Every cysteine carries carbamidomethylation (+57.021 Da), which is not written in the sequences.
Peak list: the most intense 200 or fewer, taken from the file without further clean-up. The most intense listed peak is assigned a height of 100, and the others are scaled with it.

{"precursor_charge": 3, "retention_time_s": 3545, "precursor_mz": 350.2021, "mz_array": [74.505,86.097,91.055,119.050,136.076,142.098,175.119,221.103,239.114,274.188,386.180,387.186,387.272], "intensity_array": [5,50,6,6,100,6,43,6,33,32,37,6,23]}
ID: THFIYLVR
Probability: 99%
Modifications: none
Formula: C51H77N13O11
Precursor mass error: -2.0 ppm
Backbone bonds with an ion: 5 of 7
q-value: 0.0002
Observed mass: 1047.584 Da
Ions assigned:
immonium L/I: 86.097
immonium Y: 136.076
y1: 175.119
b2-H2O: 221.103
b2: 239.114
y2: 274.188
b3: 386.180
b3 M+1: 387.186
y3: 387.272

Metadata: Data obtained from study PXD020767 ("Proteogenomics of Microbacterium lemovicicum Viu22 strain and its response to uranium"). Source organism: Microbacterium sp. LEw-1055. Conditions of this sample: strain: Viu22. The protease used was trypsin. Analysis was carried out on Q Exactive HF.